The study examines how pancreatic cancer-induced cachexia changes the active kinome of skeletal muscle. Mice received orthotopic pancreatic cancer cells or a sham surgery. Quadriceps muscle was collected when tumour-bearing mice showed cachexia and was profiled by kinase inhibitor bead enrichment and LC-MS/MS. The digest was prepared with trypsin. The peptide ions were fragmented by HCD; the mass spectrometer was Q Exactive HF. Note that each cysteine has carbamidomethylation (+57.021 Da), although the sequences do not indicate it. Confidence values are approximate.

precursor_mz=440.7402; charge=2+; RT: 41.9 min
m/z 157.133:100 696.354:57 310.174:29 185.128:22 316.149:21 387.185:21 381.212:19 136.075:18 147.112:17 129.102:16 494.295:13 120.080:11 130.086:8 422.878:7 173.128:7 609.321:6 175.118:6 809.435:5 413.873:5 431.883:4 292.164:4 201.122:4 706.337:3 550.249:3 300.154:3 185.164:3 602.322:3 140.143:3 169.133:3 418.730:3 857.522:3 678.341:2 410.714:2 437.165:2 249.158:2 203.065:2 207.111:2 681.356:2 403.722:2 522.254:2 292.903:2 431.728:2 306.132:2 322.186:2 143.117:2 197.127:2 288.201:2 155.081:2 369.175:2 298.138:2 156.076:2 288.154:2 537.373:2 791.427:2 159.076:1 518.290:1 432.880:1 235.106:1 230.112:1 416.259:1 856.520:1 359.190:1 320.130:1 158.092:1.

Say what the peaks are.
147.112 [y1 +K]; 310.174 [y2 +Y]; 381.212 [y3 +A]; 494.295 [y4 +I]; 609.321 [y5 +D]; 696.354 [y6 +S]; 809.435 [y7 +L]; 185.128 [b2 +AL]; 387.185 [b4 +SD]; 129.102 [y1-H2O]; 130.086 [y1-NH3]; 292.164 [y2-H2O]; 678.341 [y6-H2O]; 791.427 [y7-H2O]; 369.175 [b4-H2O]; 157.133 [a2]; 359.190 [a4]; 173.128 [int LS-CO]; 201.122 [int LS]; 203.065 [int SD]; 207.111 [int AY-CO]; 235.106 [int AY]; 298.138 [int LSD-H2O]; 300.154 [int DIA]; 316.149 [int LSD]; 136.075 [immonium Y]

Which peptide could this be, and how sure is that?
ALSDIAYK
Assignment confidence: 0.99

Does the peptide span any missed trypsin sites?
No.